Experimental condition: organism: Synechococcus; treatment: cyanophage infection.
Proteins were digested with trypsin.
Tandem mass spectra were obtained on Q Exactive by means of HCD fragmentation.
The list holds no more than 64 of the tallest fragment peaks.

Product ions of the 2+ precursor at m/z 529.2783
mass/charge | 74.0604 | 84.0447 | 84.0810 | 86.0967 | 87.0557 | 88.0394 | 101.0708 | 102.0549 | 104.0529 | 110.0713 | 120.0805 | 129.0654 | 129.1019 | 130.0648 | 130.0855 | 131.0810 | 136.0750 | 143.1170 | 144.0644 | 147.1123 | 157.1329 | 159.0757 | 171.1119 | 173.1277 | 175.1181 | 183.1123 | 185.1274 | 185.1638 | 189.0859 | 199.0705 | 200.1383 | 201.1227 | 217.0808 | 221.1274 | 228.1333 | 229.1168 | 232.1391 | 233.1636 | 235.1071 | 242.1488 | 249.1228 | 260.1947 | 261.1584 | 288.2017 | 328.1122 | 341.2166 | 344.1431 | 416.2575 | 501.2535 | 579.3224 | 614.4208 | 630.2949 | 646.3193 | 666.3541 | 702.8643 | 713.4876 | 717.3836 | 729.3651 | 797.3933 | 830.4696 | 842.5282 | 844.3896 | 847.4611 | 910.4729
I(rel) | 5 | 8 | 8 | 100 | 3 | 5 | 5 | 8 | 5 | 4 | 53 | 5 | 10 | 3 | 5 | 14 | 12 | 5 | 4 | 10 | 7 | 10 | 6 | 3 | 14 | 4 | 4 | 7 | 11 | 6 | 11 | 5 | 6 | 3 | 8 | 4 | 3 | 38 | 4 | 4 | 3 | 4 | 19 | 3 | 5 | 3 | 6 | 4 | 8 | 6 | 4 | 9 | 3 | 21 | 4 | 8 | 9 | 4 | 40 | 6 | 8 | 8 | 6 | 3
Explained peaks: 175.1181 y1, 288.2017 y2, 416.2575 y4, 579.3224 y5, 666.3541 y6, 797.3933 y7, 910.4729 y8, 261.1584 b2, 233.1636 a2, 101.0708 internal AG-CO, 129.0654 internal AG, 143.1170 internal GL-CO, 171.1119 internal GL, 235.1071 internal YA, 242.1488 internal AGL, 86.0967 immonium L/I, 104.0529 immonium M, 120.0805 immonium F, 136.0750 immonium Y
Call: FLMSYAGLR (confident, 99%)
PTMs: none
Calculated mass: 1056.5426 Da
Error: -0.6 ppm
Bond coverage: 7 of 8
Measured neutral mass: 1056.542 Da
Residues whose order the peaks leave open: A6-G7